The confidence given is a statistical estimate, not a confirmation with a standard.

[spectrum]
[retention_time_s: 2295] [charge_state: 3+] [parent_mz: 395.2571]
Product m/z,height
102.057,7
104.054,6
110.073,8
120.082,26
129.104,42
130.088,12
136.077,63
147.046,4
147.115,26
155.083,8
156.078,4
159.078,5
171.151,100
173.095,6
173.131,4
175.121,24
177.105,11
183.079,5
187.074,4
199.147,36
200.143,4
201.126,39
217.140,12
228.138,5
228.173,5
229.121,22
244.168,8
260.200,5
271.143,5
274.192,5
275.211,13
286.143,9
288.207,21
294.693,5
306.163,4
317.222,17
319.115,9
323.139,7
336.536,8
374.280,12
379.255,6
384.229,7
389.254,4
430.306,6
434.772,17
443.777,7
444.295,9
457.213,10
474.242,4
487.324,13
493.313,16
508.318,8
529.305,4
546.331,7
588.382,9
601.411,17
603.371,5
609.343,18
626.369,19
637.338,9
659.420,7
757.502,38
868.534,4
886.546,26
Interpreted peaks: Imm-E 102.057, y1-H2O 129.104, y1-NH3 130.088, y1 147.115, a2 171.151, b2 199.147, int GVN 271.143, y2 275.211, int VEG 286.143, y3 374.280, y7++ 379.255, int GVNI 384.229, prec-H2O+++ 389.254, y8-H2O++ 434.772, y8++ 443.777, y9++ 493.313, y5 601.411, y7 757.502, y8-H2O 868.534, y8 886.546
Candidates, best first:
- VVVEGVNIVKK (99%)
Mods: none
Monoisotopic mass: 1182.7336 Da
Mass error: +13.4 ppm
Species: Leuconostoc gelidum
Precursor neutral mass: 1182.749 Da

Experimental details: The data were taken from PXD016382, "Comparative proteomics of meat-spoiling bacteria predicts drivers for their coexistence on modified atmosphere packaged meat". Conditions of this sample: material: bacterial cells; medium: meat simulation medium; time: exponential growth phase. Enzymatic digestion was performed using trypsin. Measured on Q Exactive HF-X (HCD).